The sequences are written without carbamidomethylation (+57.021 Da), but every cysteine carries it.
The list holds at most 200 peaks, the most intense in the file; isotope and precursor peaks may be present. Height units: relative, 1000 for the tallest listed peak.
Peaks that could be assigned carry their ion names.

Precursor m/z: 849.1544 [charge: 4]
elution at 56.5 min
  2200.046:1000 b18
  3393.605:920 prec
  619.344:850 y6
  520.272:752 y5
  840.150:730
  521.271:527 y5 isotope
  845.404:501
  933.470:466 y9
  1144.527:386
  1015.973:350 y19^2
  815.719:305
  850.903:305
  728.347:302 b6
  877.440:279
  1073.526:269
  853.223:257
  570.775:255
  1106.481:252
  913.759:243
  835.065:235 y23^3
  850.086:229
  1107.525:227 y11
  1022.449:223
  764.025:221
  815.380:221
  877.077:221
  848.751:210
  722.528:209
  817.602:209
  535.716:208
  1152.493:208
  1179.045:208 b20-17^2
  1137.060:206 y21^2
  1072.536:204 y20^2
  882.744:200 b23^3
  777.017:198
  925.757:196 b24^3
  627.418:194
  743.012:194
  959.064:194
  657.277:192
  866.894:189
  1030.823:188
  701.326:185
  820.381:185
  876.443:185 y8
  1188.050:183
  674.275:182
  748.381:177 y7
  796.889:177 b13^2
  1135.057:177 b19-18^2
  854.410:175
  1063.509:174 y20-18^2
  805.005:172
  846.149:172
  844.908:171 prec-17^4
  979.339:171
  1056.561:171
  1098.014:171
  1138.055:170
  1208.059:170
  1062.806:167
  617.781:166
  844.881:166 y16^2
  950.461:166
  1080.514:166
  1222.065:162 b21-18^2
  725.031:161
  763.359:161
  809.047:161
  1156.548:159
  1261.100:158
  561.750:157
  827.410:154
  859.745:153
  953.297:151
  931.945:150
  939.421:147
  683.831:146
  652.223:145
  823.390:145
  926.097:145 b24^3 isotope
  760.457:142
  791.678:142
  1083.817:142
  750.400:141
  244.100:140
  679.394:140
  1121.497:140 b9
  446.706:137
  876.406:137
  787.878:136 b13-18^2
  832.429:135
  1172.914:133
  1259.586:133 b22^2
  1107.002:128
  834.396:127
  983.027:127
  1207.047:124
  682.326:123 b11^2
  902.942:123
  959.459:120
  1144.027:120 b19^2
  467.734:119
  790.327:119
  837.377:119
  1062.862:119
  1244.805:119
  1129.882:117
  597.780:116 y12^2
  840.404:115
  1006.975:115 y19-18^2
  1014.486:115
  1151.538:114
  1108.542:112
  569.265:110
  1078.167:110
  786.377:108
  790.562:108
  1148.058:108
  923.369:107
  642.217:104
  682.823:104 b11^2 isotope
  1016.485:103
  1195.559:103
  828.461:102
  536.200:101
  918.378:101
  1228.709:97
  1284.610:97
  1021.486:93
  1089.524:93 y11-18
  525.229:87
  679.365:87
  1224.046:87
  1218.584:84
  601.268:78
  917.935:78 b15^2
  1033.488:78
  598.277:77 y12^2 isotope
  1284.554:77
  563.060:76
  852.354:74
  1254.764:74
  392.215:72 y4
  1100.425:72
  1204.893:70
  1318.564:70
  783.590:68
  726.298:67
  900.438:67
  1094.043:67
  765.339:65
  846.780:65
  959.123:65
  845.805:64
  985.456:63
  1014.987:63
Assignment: KDIENQYETQ(+0.98)ITQIEHEVSSSGQEVQSSAK
Chance of being right: 40%
Also possible: KDIEN(+0.98)QYETQITQIEHEVSSSGQEVQSSAK (prob. 30%); KDIENQ(+0.98)YETQITQIEHEVSSSGQEVQSSAK (prob. 10%)
Protein match: Keratin, type I cytoskeletal 9 (KRT9, P35527)
Protein positions: 339-368
Neutral mass: 3392.588 Da

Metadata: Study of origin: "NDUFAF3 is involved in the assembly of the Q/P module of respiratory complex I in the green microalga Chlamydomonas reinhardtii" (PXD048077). Sample origin: Chlamydomonas reinhardtii. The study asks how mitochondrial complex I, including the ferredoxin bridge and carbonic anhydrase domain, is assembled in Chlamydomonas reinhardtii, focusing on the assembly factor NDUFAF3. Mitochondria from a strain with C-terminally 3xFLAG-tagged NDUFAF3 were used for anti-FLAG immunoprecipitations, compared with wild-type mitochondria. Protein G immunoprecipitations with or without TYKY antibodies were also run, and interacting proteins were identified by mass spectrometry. Recorded for this sample: material: purified mitochondria; extract: immunoprecipitation eluate. Proteins were digested with trypsin. Instrument = Q Exactive.